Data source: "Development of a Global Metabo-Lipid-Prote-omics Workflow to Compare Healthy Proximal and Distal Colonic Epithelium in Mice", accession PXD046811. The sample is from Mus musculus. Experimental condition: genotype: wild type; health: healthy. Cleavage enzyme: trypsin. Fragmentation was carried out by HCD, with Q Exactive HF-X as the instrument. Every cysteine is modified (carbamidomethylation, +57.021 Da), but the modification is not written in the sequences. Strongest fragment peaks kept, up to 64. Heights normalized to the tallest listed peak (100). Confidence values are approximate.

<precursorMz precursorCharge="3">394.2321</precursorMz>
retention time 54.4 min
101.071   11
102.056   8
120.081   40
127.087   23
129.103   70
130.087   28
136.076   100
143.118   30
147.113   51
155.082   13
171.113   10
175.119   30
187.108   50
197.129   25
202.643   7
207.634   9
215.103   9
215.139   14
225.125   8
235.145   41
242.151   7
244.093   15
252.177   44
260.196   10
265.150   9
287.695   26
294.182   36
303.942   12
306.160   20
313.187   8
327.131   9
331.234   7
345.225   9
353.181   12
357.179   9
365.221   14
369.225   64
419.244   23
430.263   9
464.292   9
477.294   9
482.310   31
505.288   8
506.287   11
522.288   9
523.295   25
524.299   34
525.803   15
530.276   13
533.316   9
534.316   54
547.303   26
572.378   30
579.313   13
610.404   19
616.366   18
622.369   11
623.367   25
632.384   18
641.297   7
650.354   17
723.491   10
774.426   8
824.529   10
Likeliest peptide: RKFVADGIFK
Confidence: 99%
Other contenders: -
Modified residues: none; Formula: C56H89N15O13; Mass error: -1.7 ppm; From protein: Small ribosomal subunit protein uS3 (Rps3, P62908); Precursor neutral mass: 1179.674 Da
Ion assignments: 120.08 is Imm-F; 129.10 is y1-H2O; 130.09 is y1-NH3; 147.11 is y1; 207.63 is b3-H2O 2+; 294.18 is y2; 464.29 is y4; 579.31 is y5; 650.35 is y6; 774.43 is b7
Likely co-fragmented peptide: INETLKLPPR, charge 3, m/z 394.24; its peaks: 175.12 is y1; 357.18 is b3; 369.23 is y3; 482.31 is y4; 610.40 is y5; 723.49 is y6